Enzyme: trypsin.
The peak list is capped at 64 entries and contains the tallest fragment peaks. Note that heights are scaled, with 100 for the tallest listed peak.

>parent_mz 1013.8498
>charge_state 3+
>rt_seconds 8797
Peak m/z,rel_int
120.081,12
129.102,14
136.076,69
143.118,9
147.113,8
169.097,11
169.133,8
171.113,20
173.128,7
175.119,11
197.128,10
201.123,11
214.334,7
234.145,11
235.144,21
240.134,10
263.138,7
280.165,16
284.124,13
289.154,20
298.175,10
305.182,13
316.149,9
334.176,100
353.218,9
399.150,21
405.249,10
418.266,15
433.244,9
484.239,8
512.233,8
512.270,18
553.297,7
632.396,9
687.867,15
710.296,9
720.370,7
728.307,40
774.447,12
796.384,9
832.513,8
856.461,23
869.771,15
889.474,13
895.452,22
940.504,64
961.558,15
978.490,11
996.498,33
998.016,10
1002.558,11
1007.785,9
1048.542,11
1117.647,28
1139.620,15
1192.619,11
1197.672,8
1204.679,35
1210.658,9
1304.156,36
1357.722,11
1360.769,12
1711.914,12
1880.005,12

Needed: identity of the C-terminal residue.
Arginine (R).

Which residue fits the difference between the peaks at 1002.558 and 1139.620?
The observed gap, 137.062, agrees with the residue mass of histidine (H), 137.059.

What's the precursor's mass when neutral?
3038.528 Da, the result of (m/z minus 1.00728) times 3.

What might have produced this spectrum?
AVYVPADDLTDPAPASVFAHLDATTVLNR
Reliability: 0.99
Alternatives: none

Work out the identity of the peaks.
175.119 y1; 774.447 y7; 889.474 y8; 1002.558 y9; 1139.620 y10; 1210.658 y11; 1357.722 y12; 1711.914 y16; 856.461 y16^2; 1880.005 y18; 940.504 y18^2; 998.016 y19^2; 1048.542 y20^2; 1304.156 y25^2; 171.113 b2; 334.176 b3; 433.244 b4; 143.118 a2; 405.249 a4; 169.097 internal PA; 169.133 internal VP-28; 173.128 internal TV-28; 197.128 internal VP; 201.123 internal TV; 235.144 internal VY-28; 240.134 internal APA; 263.138 internal VY; 284.124 internal PAD; 399.150 internal PADD; 512.233 internal PADDL; 120.081 Imm-F; 136.076 Imm-Y

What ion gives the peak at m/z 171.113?
m/z 171.113 represents b2, namely the first 2 residues (AV), charge 1+.

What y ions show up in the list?
y1, y7, y8, y9, y10, y11, y12, y16, y18, y19, y20 and y25.

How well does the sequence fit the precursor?
The calculated m/z equals 1013.8522; accordingly, the error equals -2.4 ppm.

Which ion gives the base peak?
For m/z 334.176, the assignment is b3: the first 3 residues (AVY), charge 1+.